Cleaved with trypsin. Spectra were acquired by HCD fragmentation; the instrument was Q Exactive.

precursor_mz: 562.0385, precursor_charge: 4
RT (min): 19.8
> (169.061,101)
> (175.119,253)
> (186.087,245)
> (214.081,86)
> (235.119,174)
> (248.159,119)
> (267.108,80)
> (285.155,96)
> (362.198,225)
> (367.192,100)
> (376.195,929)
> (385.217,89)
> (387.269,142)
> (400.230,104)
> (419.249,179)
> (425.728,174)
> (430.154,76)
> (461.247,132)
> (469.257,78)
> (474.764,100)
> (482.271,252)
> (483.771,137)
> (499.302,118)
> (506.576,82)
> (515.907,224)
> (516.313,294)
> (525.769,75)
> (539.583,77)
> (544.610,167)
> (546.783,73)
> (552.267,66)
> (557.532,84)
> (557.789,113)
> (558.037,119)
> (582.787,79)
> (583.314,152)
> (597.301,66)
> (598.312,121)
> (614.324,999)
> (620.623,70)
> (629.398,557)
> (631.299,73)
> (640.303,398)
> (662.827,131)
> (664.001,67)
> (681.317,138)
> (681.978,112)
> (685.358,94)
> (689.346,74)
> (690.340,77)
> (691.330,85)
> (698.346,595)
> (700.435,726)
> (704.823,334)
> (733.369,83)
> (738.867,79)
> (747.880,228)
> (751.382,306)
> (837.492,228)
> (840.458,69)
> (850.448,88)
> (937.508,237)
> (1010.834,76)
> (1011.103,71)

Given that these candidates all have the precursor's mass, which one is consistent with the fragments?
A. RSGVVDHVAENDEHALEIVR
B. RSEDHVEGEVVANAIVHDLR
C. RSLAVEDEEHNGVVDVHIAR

A.

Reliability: 99%
What each peak is: 175.119 y1+; 267.108 internal EH; 367.192 b7-H2O++; 376.195 b7++; 387.269 y3+; 400.230 b4+; 419.249 y7++; 425.728 b8++; 430.154 internal AEND; 461.247 b9++; 474.764 y8-H2O++; 482.271 b5-NH3+; 483.771 y8++; 499.302 b5+; 515.907 b14+++; 516.313 y4+; 525.769 b10++; 539.583 b15+++; 544.610 y14+++; 557.532 parent-H2O++++; 582.787 b11++; 597.301 b6-NH3+; 598.312 y10++; 614.324 b6+; 629.398 y5+; 631.299 b12-H2O++; 640.303 b12++; 662.827 y11++; 689.346 y12-H2O++; 698.346 y12++; 700.435 y6+; 704.823 b13++; 733.369 b7-H2O+; 738.867 y13-H2O++; 747.880 y13++; 751.382 b7+; 837.492 y7+; 850.448 b8+